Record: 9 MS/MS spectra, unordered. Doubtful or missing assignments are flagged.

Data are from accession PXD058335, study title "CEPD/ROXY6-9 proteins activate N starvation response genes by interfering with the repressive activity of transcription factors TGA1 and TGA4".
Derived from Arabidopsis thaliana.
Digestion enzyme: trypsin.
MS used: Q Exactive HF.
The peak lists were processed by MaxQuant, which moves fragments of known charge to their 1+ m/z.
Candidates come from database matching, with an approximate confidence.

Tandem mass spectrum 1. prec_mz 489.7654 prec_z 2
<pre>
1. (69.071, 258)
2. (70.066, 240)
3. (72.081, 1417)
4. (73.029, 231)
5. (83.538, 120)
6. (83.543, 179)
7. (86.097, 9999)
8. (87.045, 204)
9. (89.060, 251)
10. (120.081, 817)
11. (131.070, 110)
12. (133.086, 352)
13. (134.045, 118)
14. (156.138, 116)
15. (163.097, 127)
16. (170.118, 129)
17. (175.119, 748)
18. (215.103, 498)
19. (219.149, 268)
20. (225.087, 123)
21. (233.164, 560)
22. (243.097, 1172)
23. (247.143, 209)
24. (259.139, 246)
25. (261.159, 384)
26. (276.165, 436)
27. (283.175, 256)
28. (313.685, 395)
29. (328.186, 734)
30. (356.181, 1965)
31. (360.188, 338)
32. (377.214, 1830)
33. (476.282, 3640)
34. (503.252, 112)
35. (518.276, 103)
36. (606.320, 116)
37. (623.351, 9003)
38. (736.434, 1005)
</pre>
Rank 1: [Formyl]-DVIFVTTR
Probability: 90%
Close rivals: -
Theoretical neutral mass: 977.5182 Da
Intensity explained: 92%
Measured neutral mass: 977.516 Da
Annotated peaks:
<pre>
1. (69.071, 258) "?"
2. (70.066, 240) "?"
3. (72.081, 1417) "imm V"
4. (73.029, 231) "?"
5. (83.538, 120) "?"
6. (83.543, 179) "?"
7. (86.097, 9999) "imm L/I"
8. (87.045, 204) "?"
9. (89.060, 251) "?"
10. (120.081, 817) "imm F"
11. (131.070, 110) "?"
12. (133.086, 352) "?"
13. (134.045, 118) "?"
14. (156.138, 116) "?"
15. (163.097, 127) "?"
16. (170.118, 129) "?"
17. (175.119, 748) "y1"
18. (215.103, 498) "a2"
19. (219.149, 268) "int. FV-CO"
20. (225.087, 123) "b2-H2O"
21. (233.164, 560) "int. IF-CO"
22. (243.097, 1172) "b2"
23. (247.143, 209) "int. FV"
24. (259.139, 246) "y2-NH3"
25. (261.159, 384) "int. IF"
26. (276.165, 436) "y2"
27. (283.175, 256) "?"
28. (313.685, 395) "?"
29. (328.186, 734) "a3"
30. (356.181, 1965) "b3"
31. (360.188, 338) "y3-NH3"
32. (377.214, 1830) "y3"
33. (476.282, 3640) "y4"
34. (503.252, 112) "b4"
35. (518.276, 103) "?"
36. (606.320, 116) "y5-NH3"
37. (623.351, 9003) "y5"
38. (736.434, 1005) "y6"
</pre>

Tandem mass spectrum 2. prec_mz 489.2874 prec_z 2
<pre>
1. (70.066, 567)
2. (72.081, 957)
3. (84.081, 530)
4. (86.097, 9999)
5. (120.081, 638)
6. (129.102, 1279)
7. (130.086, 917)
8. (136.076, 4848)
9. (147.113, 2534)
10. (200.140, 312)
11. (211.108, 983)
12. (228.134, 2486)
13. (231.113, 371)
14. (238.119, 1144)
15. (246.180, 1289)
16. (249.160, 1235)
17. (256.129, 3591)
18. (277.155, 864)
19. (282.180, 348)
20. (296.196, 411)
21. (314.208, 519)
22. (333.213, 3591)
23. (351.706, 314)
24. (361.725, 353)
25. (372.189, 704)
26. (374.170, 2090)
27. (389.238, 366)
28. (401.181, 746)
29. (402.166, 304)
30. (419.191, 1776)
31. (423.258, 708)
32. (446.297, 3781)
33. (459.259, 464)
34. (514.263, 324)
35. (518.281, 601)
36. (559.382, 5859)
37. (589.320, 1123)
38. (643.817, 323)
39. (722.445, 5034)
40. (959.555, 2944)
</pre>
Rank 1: [Formyl]-NLYIISVK
Probability: 55%
Close rivals: -
Measured neutral mass: 976.560 Da
Annotated peaks:
<pre>
1. (70.066, 567) "?"
2. (72.081, 957) "imm V"
3. (84.081, 530) "imm K-NH3"
4. (86.097, 9999) "imm L/I"
5. (120.081, 638) "?"
6. (129.102, 1279) "y1-H2O"
7. (130.086, 917) "y1-NH3"
8. (136.076, 4848) "imm Y"
9. (147.113, 2534) "y1"
10. (200.140, 312) "?"
11. (211.108, 983) "?"
12. (228.134, 2486) "a2"
13. (231.113, 371) "?"
14. (238.119, 1144) "b2-H2O"
15. (246.180, 1289) "y2"
16. (249.160, 1235) "int. LY-CO"
17. (256.129, 3591) "b2"
18. (277.155, 864) "int. LY"
19. (282.180, 348) "?"
20. (296.196, 411) "int. IIS-H2O"
21. (314.208, 519) "int. IIS"
22. (333.213, 3591) "y3"
23. (351.706, 314) "?"
24. (361.725, 353) "y6++"
25. (372.189, 704) "?"
26. (374.170, 2090) "?"
27. (389.238, 366) "?"
28. (401.181, 746) "b3-H2O"
29. (402.166, 304) "b3-NH3"
30. (419.191, 1776) "b3"
31. (423.258, 708) "?"
32. (446.297, 3781) "y4"
33. (459.259, 464) "?"
34. (514.263, 324) "b4-H2O"
35. (518.281, 601) "?"
36. (559.382, 5859) "y5"
37. (589.320, 1123) "?"
38. (643.817, 323) "?"
39. (722.445, 5034) "y6"
40. (959.555, 2944) "?"
</pre>

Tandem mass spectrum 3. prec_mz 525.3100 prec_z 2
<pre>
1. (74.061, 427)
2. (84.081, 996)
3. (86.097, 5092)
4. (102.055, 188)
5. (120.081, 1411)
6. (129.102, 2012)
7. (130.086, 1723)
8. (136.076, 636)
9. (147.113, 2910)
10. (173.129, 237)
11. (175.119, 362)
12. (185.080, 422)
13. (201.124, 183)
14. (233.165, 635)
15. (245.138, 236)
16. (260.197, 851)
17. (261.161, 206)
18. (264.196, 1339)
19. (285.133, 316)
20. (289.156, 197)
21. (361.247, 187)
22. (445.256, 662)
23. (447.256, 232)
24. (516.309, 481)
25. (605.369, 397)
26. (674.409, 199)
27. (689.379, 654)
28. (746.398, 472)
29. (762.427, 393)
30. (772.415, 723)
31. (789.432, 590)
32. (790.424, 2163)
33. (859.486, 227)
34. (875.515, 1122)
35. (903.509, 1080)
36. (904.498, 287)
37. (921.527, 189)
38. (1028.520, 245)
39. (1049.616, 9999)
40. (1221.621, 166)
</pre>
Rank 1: [Formyl]-FLRPFTLK
Probability: 75%
Close rivals: -
Measured neutral mass: 1048.605 Da
Annotated peaks:
<pre>
1. (74.061, 427) "imm T"
2. (84.081, 996) "imm K-NH3"
3. (86.097, 5092) "imm L/I"
4. (102.055, 188) "?"
5. (120.081, 1411) "imm F"
6. (129.102, 2012) "y1-H2O"
7. (130.086, 1723) "y1-NH3"
8. (136.076, 636) "?"
9. (147.113, 2910) "y1"
10. (173.129, 237) "?"
11. (175.119, 362) "?"
12. (185.080, 422) "?"
13. (201.124, 183) "?"
14. (233.165, 635) "?"
15. (245.138, 236) "?"
16. (260.197, 851) "y2"
17. (261.161, 206) "a2"
18. (264.196, 1339) "?"
19. (285.133, 316) "?"
20. (289.156, 197) "b2"
21. (361.247, 187) "y3"
22. (445.256, 662) "b3"
23. (447.256, 232) "?"
24. (516.309, 481) "precursor-H2O++"
25. (605.369, 397) "y5"
26. (674.409, 199) "?"
27. (689.379, 654) "b5"
28. (746.398, 472) "?"
29. (762.427, 393) "a6"
30. (772.415, 723) "b6-H2O"
31. (789.432, 590) "?"
32. (790.424, 2163) "b6"
33. (859.486, 227) "?"
34. (875.515, 1122) "a7"
35. (903.509, 1080) "b7"
36. (904.498, 287) "?"
37. (921.527, 189) "?"
38. (1028.520, 245) "?"
39. (1049.616, 9999) "precursor"
40. (1221.621, 166) "?"
</pre>

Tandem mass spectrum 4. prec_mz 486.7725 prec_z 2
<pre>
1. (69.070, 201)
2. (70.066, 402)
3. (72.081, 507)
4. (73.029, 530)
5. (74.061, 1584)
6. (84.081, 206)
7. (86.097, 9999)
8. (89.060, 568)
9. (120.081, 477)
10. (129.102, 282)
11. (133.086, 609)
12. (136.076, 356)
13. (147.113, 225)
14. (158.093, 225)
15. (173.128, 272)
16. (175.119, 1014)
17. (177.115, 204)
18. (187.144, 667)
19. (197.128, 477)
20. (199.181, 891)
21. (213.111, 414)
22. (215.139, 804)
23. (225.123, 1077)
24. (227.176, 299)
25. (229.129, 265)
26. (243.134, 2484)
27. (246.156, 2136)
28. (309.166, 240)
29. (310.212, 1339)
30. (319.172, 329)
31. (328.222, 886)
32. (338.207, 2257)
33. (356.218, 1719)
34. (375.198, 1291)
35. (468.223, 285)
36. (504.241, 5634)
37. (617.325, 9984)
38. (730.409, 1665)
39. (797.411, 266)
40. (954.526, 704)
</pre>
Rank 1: [Formyl]-LTIIEEAR
Probability: 80%
Close rivals: LT[Formyl]IIEEAR 5%
Measured neutral mass: 971.530 Da
Annotated peaks, assuming the first:
<pre>
1. (69.070, 201) "?"
2. (70.066, 402) "?"
3. (72.081, 507) "?"
4. (73.029, 530) "?"
5. (74.061, 1584) "imm T"
6. (84.081, 206) "?"
7. (86.097, 9999) "imm L/I"
8. (89.060, 568) "?"
9. (120.081, 477) "?"
10. (129.102, 282) "?"
11. (133.086, 609) "?"
12. (136.076, 356) "?"
13. (147.113, 225) "?"
14. (158.093, 225) "y1-NH3"
15. (173.128, 272) "?"
16. (175.119, 1014) "y1"
17. (177.115, 204) "?"
18. (187.144, 667) "?"
19. (197.128, 477) "?"
20. (199.181, 891) "int. II-CO"
21. (213.111, 414) "?"
22. (215.139, 804) "a2"
23. (225.123, 1077) "b2-H2O"
24. (227.176, 299) "int. II"
25. (229.129, 265) "y2-NH3"
26. (243.134, 2484) "b2"
27. (246.156, 2136) "y2"
28. (309.166, 240) "y5++"
29. (310.212, 1339) "?"
30. (319.172, 329) "?"
31. (328.222, 886) "a3"
32. (338.207, 2257) "b3-H2O"
33. (356.218, 1719) "b3"
34. (375.198, 1291) "y3"
35. (468.223, 285) "?"
36. (504.241, 5634) "y4"
37. (617.325, 9984) "y5"
38. (730.409, 1665) "y6"
39. (797.411, 266) "?"
40. (954.526, 704) "?"
</pre>

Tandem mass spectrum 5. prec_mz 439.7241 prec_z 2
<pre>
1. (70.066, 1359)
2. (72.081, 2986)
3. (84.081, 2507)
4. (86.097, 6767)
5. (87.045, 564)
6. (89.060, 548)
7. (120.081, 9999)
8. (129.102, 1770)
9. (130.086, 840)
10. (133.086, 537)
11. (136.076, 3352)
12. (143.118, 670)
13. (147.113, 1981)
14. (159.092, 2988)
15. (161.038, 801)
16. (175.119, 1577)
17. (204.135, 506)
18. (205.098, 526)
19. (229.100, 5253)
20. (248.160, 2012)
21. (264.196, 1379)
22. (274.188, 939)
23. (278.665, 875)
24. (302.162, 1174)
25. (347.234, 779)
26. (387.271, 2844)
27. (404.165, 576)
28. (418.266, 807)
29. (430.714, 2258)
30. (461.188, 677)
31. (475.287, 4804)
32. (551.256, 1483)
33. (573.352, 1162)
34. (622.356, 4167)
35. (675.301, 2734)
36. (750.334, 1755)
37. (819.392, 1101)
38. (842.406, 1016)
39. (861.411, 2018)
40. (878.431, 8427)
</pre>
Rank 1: C[Pyro-carbamidomethyl]IFGAVTK
Probability: 75%
Close rivals: -
Measured neutral mass: 877.434 Da
Annotated peaks:
<pre>
1. (70.066, 1359) "?"
2. (72.081, 2986) "imm V"
3. (84.081, 2507) "imm K-NH3"
4. (86.097, 6767) "imm L/I"
5. (87.045, 564) "?"
6. (89.060, 548) "?"
7. (120.081, 9999) "imm F"
8. (129.102, 1770) "y1-H2O"
9. (130.086, 840) "y1-NH3"
10. (133.086, 537) "?"
11. (136.076, 3352) "?"
12. (143.118, 670) "?"
13. (147.113, 1981) "y1"
14. (159.092, 2988) "?"
15. (161.038, 801) "?"
16. (175.119, 1577) "?"
17. (204.135, 506) "?"
18. (205.098, 526) "int. FG"
19. (229.100, 5253) "a2"
20. (248.160, 2012) "y2"
21. (264.196, 1379) "?"
22. (274.188, 939) "?"
23. (278.665, 875) "?"
24. (302.162, 1174) "?"
25. (347.234, 779) "?"
26. (387.271, 2844) "?"
27. (404.165, 576) "b3"
28. (418.266, 807) "y4"
29. (430.714, 2258) "?"
30. (461.188, 677) "b4"
31. (475.287, 4804) "y5"
32. (551.256, 1483) "?"
33. (573.352, 1162) "?"
34. (622.356, 4167) "y6"
35. (675.301, 2734) "?"
36. (750.334, 1755) "?"
37. (819.392, 1101) "?"
38. (842.406, 1016) "?"
39. (861.411, 2018) "?"
40. (878.431, 8427) "?"
</pre>

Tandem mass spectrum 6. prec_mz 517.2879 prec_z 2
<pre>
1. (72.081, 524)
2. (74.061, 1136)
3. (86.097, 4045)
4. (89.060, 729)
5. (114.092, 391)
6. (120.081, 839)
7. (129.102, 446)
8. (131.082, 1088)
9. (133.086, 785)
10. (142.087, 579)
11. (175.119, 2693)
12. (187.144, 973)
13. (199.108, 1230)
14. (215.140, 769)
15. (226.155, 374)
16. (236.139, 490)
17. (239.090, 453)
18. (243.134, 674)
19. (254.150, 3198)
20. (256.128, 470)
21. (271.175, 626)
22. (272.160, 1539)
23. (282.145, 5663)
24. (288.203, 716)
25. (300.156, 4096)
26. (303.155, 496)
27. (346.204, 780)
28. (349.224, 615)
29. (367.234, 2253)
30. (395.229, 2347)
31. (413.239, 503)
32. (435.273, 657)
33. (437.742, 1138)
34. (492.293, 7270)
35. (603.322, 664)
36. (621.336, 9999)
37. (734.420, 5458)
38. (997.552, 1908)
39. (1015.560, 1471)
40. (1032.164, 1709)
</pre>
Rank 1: [Formyl]-LGTLEGFIR
Probability: 90%
Close rivals: -
Theoretical neutral mass: 1032.5604 Da
Intensity explained: 75%
Measured neutral mass: 1032.561 Da
Annotated peaks:
<pre>
1. (72.081, 524) "?"
2. (74.061, 1136) "imm T"
3. (86.097, 4045) "imm L/I"
4. (89.060, 729) "?"
5. (114.092, 391) "a1"
6. (120.081, 839) "imm F"
7. (129.102, 446) "?"
8. (131.082, 1088) "?"
9. (133.086, 785) "?"
10. (142.087, 579) "b1"
11. (175.119, 2693) "y1"
12. (187.144, 973) "int. TL-CO"
13. (199.108, 1230) "b2"
14. (215.140, 769) "int. TL"
15. (226.155, 374) "?"
16. (236.139, 490) "?"
17. (239.090, 453) "?"
18. (243.134, 674) "int. LE"
19. (254.150, 3198) "?"
20. (256.128, 470) "?"
21. (271.175, 626) "y2-NH3"
22. (272.160, 1539) "a3"
23. (282.145, 5663) "b3-H2O"
24. (288.203, 716) "y2"
25. (300.156, 4096) "b3"
26. (303.155, 496) "?"
27. (346.204, 780) "?"
28. (349.224, 615) "?"
29. (367.234, 2253) "?"
30. (395.229, 2347) "b4-H2O"
31. (413.239, 503) "b4"
32. (435.273, 657) "y3"
33. (437.742, 1138) "y8-H2O++"
34. (492.293, 7270) "y4"
35. (603.322, 664) "y5-H2O"
36. (621.336, 9999) "y5"
37. (734.420, 5458) "y6"
38. (997.552, 1908) "?"
39. (1015.560, 1471) "?"
40. (1032.164, 1709) "?"
</pre>

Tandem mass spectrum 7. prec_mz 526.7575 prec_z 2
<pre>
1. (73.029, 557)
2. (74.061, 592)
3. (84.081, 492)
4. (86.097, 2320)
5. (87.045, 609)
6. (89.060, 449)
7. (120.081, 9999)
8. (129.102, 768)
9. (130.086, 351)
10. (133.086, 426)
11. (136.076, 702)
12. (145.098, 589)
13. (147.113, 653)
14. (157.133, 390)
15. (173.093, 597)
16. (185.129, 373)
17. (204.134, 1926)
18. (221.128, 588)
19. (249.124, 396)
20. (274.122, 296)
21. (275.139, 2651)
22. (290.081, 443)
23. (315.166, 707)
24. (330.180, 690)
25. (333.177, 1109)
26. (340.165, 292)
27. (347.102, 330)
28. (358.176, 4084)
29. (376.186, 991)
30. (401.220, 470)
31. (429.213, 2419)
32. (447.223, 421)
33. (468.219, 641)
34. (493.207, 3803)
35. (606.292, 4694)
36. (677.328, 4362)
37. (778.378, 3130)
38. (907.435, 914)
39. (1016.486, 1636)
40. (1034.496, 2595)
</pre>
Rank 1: [Formyl]-VFTAIC[Carbamidomethyl]EGK
Probability: 90%
Close rivals: -
Theoretical neutral mass: 1051.5008 Da
Intensity explained: 85%
Measured neutral mass: 1051.500 Da
Annotated peaks:
<pre>
1. (73.029, 557) "?"
2. (74.061, 592) "imm T"
3. (84.081, 492) "imm K-NH3"
4. (86.097, 2320) "imm L/I"
5. (87.045, 609) "?"
6. (89.060, 449) "?"
7. (120.081, 9999) "imm F"
8. (129.102, 768) "y1-H2O"
9. (130.086, 351) "y1-NH3"
10. (133.086, 426) "?"
11. (136.076, 702) "?"
12. (145.098, 589) "int. TA-CO"
13. (147.113, 653) "y1"
14. (157.133, 390) "int. AI-CO"
15. (173.093, 597) "int. TA"
16. (185.129, 373) "int. AI"
17. (204.134, 1926) "y2"
18. (221.128, 588) "int. FT-CO"
19. (249.124, 396) "int. FT"
20. (274.122, 296) "int. IC[Carbamidomethyl]"
21. (275.139, 2651) "b2"
22. (290.081, 443) "int. C[Carbamidomethyl]E"
23. (315.166, 707) "y3-H2O"
24. (330.180, 690) "?"
25. (333.177, 1109) "y3"
26. (340.165, 292) "?"
27. (347.102, 330) "int. C[Carbamidomethyl]EG"
28. (358.176, 4084) "b3-H2O"
29. (376.186, 991) "b3"
30. (401.220, 470) "?"
31. (429.213, 2419) "b4-H2O"
32. (447.223, 421) "b4"
33. (468.219, 641) "?"
34. (493.207, 3803) "y4"
35. (606.292, 4694) "y5"
36. (677.328, 4362) "y6"
37. (778.378, 3130) "y7"
38. (907.435, 914) "y8-H2O"
39. (1016.486, 1636) "?"
40. (1034.496, 2595) "?"
</pre>

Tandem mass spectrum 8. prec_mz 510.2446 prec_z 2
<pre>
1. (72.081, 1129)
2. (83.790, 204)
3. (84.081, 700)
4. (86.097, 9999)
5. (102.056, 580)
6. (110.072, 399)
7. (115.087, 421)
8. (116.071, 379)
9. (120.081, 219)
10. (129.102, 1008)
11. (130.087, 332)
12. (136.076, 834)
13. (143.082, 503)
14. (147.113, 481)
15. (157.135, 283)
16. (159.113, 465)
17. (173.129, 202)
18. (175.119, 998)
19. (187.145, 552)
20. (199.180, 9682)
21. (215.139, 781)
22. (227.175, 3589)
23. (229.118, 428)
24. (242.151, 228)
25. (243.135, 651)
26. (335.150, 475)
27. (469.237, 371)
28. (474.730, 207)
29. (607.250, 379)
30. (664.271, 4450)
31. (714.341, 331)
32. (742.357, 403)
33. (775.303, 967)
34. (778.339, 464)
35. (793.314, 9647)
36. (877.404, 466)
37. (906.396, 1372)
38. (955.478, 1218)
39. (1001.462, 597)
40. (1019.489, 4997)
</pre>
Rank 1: LLEGE[Methyl]EC[Carbamidomethyl]R
Probability: 50%
Close rivals: LLEGEE[Methyl]C[Carbamidomethyl]R 40%
Measured neutral mass: 1018.475 Da
Annotated peaks, assuming the first:
<pre>
1. (72.081, 1129) "?"
2. (83.790, 204) "?"
3. (84.081, 700) "?"
4. (86.097, 9999) "imm L/I"
5. (102.056, 580) "imm E"
6. (110.072, 399) "?"
7. (115.087, 421) "?"
8. (116.071, 379) "?"
9. (120.081, 219) "?"
10. (129.102, 1008) "?"
11. (130.087, 332) "?"
12. (136.076, 834) "?"
13. (143.082, 503) "?"
14. (147.113, 481) "?"
15. (157.135, 283) "?"
16. (159.113, 465) "?"
17. (173.129, 202) "?"
18. (175.119, 998) "y1"
19. (187.145, 552) "?"
20. (199.180, 9682) "a2"
21. (215.139, 781) "int. LE-CO"
22. (227.175, 3589) "b2"
23. (229.118, 428) "?"
24. (242.151, 228) "?"
25. (243.135, 651) "int. LE"
26. (335.150, 475) "y2"
27. (469.237, 371) "?"
28. (474.730, 207) "?"
29. (607.250, 379) "y4"
30. (664.271, 4450) "y5"
31. (714.341, 331) "?"
32. (742.357, 403) "?"
33. (775.303, 967) "y6-H2O"
34. (778.339, 464) "?"
35. (793.314, 9647) "y6"
36. (877.404, 466) "?"
37. (906.396, 1372) "y7"
38. (955.478, 1218) "?"
39. (1001.462, 597) "?"
40. (1019.489, 4997) "precursor"
</pre>

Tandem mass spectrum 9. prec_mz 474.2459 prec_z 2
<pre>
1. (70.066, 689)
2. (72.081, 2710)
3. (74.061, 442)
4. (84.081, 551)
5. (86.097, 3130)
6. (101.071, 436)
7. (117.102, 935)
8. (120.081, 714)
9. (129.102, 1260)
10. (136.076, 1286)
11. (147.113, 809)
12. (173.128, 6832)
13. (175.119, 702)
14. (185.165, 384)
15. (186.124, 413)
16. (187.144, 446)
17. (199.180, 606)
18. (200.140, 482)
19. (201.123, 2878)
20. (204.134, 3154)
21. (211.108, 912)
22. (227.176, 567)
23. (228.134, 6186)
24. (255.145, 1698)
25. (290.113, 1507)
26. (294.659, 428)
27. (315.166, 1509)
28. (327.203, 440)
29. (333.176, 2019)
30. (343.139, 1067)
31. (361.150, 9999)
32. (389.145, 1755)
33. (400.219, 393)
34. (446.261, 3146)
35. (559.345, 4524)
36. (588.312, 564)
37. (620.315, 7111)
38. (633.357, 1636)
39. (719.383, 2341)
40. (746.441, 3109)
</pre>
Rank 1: AD[Dehydrated]GYILEGK
Probability: 85%
Close rivals: -
Theoretical neutral mass: 946.4760 Da
Intensity explained: 42%
Measured neutral mass: 946.477 Da
Annotated peaks:
<pre>
1. (70.066, 689) "?"
2. (72.081, 2710) "?"
3. (74.061, 442) "?"
4. (84.081, 551) "imm K-NH3"
5. (86.097, 3130) "imm L/I"
6. (101.071, 436) "?"
7. (117.102, 935) "?"
8. (120.081, 714) "?"
9. (129.102, 1260) "y1-H2O"
10. (136.076, 1286) "imm Y"
11. (147.113, 809) "y1"
12. (173.128, 6832) "?"
13. (175.119, 702) "?"
14. (185.165, 384) "?"
15. (186.124, 413) "y2-H2O"
16. (187.144, 446) "?"
17. (199.180, 606) "?"
18. (200.140, 482) "?"
19. (201.123, 2878) "?"
20. (204.134, 3154) "y2"
21. (211.108, 912) "?"
22. (227.176, 567) "?"
23. (228.134, 6186) "?"
24. (255.145, 1698) "?"
25. (290.113, 1507) "?"
26. (294.659, 428) "?"
27. (315.166, 1509) "y3-H2O"
28. (327.203, 440) "?"
29. (333.176, 2019) "y3"
30. (343.139, 1067) "?"
31. (361.150, 9999) "a4"
32. (389.145, 1755) "b4"
33. (400.219, 393) "?"
34. (446.261, 3146) "y4"
35. (559.345, 4524) "y5"
36. (588.312, 564) "?"
37. (620.315, 7111) "?"
38. (633.357, 1636) "?"
39. (719.383, 2341) "?"
40. (746.441, 3109) "?"
</pre>